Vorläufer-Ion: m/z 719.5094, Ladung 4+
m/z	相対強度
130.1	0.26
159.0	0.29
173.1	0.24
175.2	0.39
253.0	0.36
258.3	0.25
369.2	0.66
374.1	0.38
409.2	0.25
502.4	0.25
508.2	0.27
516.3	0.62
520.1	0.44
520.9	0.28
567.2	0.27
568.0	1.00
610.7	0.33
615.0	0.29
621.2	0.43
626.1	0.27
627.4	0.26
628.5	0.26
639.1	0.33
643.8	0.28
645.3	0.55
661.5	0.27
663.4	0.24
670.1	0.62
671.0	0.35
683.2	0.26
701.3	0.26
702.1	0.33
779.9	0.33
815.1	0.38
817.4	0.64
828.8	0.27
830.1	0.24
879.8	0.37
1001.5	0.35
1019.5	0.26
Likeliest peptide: unidentified
Observed mass: 2874.008 Da

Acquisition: The sample was taken from Mus musculus. Note that the instrument was Orbitrap Fusion Lumos. Fragment m/z values are accurate only to about 0.5.